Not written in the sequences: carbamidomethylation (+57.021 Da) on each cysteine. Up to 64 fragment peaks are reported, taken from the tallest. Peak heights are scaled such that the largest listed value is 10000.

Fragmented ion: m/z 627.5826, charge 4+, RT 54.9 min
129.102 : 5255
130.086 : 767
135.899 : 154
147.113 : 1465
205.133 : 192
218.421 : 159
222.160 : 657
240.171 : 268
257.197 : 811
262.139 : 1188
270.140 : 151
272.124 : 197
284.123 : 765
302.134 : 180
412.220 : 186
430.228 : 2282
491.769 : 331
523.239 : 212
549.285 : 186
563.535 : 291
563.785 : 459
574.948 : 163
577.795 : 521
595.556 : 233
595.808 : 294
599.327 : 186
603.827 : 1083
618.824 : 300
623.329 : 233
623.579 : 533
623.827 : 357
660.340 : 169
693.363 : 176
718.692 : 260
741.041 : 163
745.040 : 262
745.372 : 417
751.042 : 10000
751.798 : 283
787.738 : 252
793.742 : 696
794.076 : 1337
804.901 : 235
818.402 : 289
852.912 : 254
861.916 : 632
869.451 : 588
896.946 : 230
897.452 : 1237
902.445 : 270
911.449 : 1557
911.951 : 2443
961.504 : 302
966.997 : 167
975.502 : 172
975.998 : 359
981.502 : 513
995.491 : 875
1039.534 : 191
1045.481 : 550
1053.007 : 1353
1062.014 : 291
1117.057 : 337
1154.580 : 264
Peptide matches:
1) KKPSSRLGSNMDFSRSISVPADK (very likely, 90%)
PTMs: none; Precursor error: +2.0 ppm; Intensity explained: 65%; Bond coverage: 8 of 22; From protein: mitogen-activated protein kinase kinase kinase (LOC113497144, A0A7E5VVH1); Residues: 889-911; Precursor neutral mass: 2506.301 Da; Order taken from the database: S4-D12, F13-S18, P20-A21
Ions assigned:
751.042,y21+++
129.102,b2++
430.228,y4
147.113,y1
794.076,y22+++ iso1
262.139,y2
603.827,y11++
257.197,b2
130.086,y1-NH3
284.123,internal-PAD
793.742,y22+++
623.579,precursor-NH3++++ iso1
981.502,b18-NH3++
563.785,y21++++ iso1
623.827,precursor-NH3++++ iso2
1117.057,y21-H2O++
595.808,y22++++ iso1
563.535,y21++++
240.171,b2-NH3
718.692,y20+++
787.738,b22+++
595.556,y22++++
623.329,precursor-NH3++++
272.124,internal-PSS
1039.534,b19++
412.220,y4-H2O
693.363,b19+++
660.340,b18+++

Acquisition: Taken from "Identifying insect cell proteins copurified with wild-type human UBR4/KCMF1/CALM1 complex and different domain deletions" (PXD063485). Biological source: Trichoplusia ni. Sample details: strain: High Five cells; material: purified recombinant human UBR4/KCMF1/CALM1 complex with copurified insect proteins; extract: HisTrap affinity and size-exclusion purification. Digestion of the proteins employed trypsin. Instrument: Orbitrap Exploris 480, HCD.